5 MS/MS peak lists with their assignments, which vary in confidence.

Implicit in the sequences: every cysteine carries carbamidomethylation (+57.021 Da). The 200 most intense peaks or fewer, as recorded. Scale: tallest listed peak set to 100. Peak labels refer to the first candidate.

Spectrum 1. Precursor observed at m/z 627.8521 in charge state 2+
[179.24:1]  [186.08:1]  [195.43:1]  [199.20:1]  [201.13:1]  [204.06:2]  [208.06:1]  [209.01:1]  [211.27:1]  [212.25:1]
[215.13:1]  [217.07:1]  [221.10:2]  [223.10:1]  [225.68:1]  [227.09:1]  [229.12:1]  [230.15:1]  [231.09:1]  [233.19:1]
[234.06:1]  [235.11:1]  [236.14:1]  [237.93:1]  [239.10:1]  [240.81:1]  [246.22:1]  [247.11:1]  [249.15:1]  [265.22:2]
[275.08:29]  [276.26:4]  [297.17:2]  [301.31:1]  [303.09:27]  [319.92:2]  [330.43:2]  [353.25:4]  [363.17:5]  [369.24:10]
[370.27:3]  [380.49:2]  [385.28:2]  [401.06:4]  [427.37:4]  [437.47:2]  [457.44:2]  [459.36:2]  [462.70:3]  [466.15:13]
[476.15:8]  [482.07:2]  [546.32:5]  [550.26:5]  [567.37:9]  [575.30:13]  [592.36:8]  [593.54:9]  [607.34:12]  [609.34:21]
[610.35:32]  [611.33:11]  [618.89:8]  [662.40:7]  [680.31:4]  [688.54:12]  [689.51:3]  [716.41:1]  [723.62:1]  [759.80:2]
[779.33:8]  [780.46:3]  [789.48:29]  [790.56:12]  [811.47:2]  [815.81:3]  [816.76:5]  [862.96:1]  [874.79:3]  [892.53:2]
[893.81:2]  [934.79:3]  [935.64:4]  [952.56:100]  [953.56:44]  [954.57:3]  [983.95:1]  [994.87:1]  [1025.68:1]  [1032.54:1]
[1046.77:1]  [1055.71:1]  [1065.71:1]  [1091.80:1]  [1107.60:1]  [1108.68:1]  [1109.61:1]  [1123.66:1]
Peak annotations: 275.08 a2 | 303.09 b2 | 363.17 y3 | 459.36 y4-NH3 | 466.15 b3 | 476.15 y4 | 567.37 b4 | 575.30 y5 | 618.89 precursor-H2O^2 | 662.40 b5-H2O | 680.31 b5 | 688.54 y6 | 689.51 y6 isotope | 779.33 b6 | 780.46 b6 isotope | 789.48 y7 | 790.56 y7 isotope | 892.53 b7 | 952.56 y8 | 953.56 y8 isotope
Assignment: [+26.0157]-YLYTLVITDK (prob. 0.75)

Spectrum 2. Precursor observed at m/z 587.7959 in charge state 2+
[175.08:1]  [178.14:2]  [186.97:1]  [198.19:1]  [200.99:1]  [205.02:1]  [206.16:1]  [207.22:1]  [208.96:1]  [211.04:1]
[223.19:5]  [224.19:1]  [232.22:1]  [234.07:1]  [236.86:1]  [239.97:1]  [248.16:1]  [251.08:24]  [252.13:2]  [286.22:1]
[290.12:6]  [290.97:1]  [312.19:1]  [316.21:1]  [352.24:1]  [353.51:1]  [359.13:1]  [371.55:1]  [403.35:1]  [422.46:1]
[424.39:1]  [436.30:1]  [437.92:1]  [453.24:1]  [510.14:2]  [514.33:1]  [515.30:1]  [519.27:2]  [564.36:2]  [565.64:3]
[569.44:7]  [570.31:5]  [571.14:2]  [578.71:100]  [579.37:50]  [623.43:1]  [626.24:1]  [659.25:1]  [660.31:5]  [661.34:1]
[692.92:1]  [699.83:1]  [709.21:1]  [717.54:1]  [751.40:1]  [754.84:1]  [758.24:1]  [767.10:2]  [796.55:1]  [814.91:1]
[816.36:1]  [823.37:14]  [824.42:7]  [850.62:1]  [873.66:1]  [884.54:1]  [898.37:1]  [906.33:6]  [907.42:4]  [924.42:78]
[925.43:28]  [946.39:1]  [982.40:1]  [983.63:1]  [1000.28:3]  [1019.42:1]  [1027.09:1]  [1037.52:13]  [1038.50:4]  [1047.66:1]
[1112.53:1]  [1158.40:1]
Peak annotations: 223.19 a2 | 251.08 b2 | 578.71 precursor-H2O^2 | 660.31 y5 | 661.34 y5 isotope | 823.37 y6 | 824.42 y6 isotope | 906.33 y7-H2O | 924.42 y7 | 925.43 y7 isotope | 1037.52 y8 | 1038.50 y8 isotope
Assignment: HLTYE[+14.0157]NVER (prob. 0.45); or HLTYENVE[+14.0157]R (prob. 0.40)
The doubt is over which residue is modified.

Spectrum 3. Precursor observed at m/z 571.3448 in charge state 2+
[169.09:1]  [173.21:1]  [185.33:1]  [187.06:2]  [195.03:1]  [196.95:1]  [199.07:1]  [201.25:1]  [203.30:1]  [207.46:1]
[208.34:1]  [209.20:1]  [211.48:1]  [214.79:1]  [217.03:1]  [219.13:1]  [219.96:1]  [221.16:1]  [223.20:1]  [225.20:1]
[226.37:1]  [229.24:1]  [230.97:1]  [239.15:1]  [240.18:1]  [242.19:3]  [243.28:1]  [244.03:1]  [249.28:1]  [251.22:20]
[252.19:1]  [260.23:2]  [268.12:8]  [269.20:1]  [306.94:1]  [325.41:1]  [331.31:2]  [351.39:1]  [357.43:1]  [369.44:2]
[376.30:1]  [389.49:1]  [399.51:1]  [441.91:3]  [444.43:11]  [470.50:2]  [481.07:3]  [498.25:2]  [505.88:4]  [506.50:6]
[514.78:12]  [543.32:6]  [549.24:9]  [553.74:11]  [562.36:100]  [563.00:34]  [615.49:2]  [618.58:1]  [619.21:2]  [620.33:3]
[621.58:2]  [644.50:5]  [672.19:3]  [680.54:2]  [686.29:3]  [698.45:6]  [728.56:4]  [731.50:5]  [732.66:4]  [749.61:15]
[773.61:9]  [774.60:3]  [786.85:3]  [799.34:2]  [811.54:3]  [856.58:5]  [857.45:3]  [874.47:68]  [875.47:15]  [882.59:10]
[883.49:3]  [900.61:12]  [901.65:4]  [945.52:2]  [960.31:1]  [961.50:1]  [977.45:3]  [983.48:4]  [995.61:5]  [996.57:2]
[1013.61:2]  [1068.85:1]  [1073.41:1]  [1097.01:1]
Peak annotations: 242.19 y2-H2O | 251.22 b2-NH3 | 260.23 y2 | 331.31 y3 | 369.44 b3 | 444.43 y4 | 562.36 precursor-H2O^2 | 644.50 y6 | 680.54 b6-H2O | 698.45 b6 | 773.61 y7 | 774.60 y7 isotope | 811.54 b7 | 856.58 y8-H2O | 874.47 y8 | 875.47 y8 isotope | 882.59 b8 | 883.49 b8 isotope | 995.61 b9 | 996.57 b9 isotope
Assignment: [+26.0157]-LKTEAEIALK (prob. 0.25)

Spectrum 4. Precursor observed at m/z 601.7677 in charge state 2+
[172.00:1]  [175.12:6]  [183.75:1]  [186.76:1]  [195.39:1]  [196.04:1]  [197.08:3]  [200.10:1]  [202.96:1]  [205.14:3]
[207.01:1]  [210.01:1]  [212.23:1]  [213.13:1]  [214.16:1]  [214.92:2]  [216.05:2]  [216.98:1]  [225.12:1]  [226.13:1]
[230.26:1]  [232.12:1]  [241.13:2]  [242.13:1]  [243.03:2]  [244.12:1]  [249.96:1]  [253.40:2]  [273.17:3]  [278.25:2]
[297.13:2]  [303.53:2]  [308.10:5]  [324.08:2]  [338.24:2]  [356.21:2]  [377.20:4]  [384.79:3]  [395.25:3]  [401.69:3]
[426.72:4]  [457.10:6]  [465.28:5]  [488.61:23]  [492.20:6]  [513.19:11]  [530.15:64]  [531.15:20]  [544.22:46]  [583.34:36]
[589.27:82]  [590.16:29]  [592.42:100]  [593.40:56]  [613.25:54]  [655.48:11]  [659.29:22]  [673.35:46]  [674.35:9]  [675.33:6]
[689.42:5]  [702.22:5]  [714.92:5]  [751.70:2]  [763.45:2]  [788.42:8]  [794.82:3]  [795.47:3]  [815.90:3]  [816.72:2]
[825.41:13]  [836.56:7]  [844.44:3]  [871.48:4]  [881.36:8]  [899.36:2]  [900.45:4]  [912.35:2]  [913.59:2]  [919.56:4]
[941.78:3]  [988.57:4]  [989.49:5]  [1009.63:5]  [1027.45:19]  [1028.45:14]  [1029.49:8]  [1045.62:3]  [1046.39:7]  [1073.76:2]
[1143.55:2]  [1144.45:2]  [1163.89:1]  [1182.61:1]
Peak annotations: none
Assignment: no reliable match

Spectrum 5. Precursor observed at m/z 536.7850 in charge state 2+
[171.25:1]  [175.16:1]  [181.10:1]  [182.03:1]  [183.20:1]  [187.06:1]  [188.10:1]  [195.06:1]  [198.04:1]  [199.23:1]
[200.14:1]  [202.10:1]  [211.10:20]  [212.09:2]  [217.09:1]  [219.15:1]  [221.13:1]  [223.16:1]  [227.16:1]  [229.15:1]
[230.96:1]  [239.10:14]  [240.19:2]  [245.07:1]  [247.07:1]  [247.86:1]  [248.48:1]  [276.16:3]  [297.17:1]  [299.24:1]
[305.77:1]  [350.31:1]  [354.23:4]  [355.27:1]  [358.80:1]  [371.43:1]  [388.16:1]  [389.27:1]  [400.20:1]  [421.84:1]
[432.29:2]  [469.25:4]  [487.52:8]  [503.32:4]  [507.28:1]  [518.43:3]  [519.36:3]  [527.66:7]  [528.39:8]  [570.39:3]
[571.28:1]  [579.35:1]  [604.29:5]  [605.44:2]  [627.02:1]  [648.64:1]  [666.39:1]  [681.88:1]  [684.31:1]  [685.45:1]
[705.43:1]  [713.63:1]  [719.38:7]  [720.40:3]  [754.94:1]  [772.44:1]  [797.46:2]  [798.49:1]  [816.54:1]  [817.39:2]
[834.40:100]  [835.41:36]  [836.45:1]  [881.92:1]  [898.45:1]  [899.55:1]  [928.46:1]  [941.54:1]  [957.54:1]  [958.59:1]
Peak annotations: 211.10 a2 | 239.10 b2 | 276.16 y2 | 354.23 b3 | 355.27 b3 isotope | 469.25 b4 | 503.32 y4 | 527.66 precursor-H2O^2 | 570.39 b5 | 604.29 y5 | 605.44 y5 isotope | 719.38 y6 | 720.40 y6 isotope | 797.46 b7 | 798.49 b7 isotope | 834.40 y7 | 835.41 y7 isotope
Assignment: [+26.0157]-VIDDTNITR (prob. 0.60)

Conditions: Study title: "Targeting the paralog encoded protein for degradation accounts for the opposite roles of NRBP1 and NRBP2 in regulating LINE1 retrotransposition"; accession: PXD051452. The sample originates from Homo sapiens. The enzyme used for digestion was trypsin. Low-resolution MS/MS; allow 0.5 m/z on fragment masses.